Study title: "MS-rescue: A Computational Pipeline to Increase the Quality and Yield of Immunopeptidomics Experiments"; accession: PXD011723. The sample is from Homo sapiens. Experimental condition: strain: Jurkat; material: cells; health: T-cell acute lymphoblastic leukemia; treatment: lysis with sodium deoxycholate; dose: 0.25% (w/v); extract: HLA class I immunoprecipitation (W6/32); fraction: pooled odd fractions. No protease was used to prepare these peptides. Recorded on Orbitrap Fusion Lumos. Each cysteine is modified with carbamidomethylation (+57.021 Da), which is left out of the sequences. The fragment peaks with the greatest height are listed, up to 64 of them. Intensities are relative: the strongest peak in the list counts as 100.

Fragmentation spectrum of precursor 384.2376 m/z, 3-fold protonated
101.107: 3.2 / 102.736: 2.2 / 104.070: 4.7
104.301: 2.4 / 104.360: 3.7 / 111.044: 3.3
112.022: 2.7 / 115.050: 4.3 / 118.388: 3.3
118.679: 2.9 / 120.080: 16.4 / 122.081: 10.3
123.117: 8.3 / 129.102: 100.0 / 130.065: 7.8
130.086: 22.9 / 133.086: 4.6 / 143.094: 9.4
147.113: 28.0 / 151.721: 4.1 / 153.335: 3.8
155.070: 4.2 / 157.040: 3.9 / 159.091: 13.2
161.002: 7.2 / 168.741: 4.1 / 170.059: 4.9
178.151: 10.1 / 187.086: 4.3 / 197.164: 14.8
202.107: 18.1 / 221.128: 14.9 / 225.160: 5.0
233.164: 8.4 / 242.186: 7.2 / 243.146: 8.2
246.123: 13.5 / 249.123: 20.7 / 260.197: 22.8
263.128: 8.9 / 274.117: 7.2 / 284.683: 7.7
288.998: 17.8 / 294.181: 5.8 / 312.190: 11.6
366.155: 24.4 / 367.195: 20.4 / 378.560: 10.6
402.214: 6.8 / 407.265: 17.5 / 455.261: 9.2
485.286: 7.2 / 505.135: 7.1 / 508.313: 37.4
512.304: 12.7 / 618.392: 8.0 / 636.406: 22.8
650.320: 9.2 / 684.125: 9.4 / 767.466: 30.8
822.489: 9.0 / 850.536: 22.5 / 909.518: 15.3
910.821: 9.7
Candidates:
  KISWKTFLK	almost certain
Modified residues: none; Chemical formula: C57H91N13O12; Error: -0.0 ppm; Share of listed intensity explained: 47%; Cleavages seen: 7 of 8; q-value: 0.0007; Source protein: THO complex subunit 1 (THOC1, Q96FV9); Neutral mass: 1149.691 Da; Order not shown by the fragments: K1-I2
Identified fragments:
101.107: 3.2 (a(1)) / 102.736: 2.2 (?) / 104.070: 4.7 (?)
104.301: 2.4 (?) / 104.360: 3.7 (?) / 111.044: 3.3 (?)
112.022: 2.7 (?) / 115.050: 4.3 (?) / 118.388: 3.3 (?)
118.679: 2.9 (?) / 120.080: 16.4 (imm. F) / 122.081: 10.3 (?)
123.117: 8.3 (?) / 129.102: 100.0 (y(1)-H2O) / 130.065: 7.8 (?)
130.086: 22.9 (y(1)-NH3) / 133.086: 4.6 (?) / 143.094: 9.4 (?)
147.113: 28.0 (y(1)) / 151.721: 4.1 (?) / 153.335: 3.8 (?)
155.070: 4.2 (?) / 157.040: 3.9 (?) / 159.091: 13.2 (imm. W)
161.002: 7.2 (?) / 168.741: 4.1 (?) / 170.059: 4.9 (?)
178.151: 10.1 (?) / 187.086: 4.3 (?) / 197.164: 14.8 (?)
202.107: 18.1 (?) / 221.128: 14.9 (?) / 225.160: 5.0 (b(2)-NH3)
233.164: 8.4 (?) / 242.186: 7.2 (b(2)) / 243.146: 8.2 (?)
246.123: 13.5 (?) / 249.123: 20.7 (?) / 260.197: 22.8 (y(2))
263.128: 8.9 (?) / 274.117: 7.2 (?) / 284.683: 7.7 (?)
288.998: 17.8 (?) / 294.181: 5.8 (?) / 312.190: 11.6 (b(3)-NH3)
366.155: 24.4 (?) / 367.195: 20.4 (?) / 378.560: 10.6 (precursor-NH3^3)
402.214: 6.8 (internal SWK) / 407.265: 17.5 (y(3)) / 455.261: 9.2 (y(7)^2)
485.286: 7.2 (?) / 505.135: 7.1 (?) / 508.313: 37.4 (y(4))
512.304: 12.7 (?) / 618.392: 8.0 (y(5)-H2O) / 636.406: 22.8 (y(5))
650.320: 9.2 (?) / 684.125: 9.4 (?) / 767.466: 30.8 (?)
822.489: 9.0 (y(6)) / 850.536: 22.5 (?) / 909.518: 15.3 (y(7))
910.821: 9.7 (?)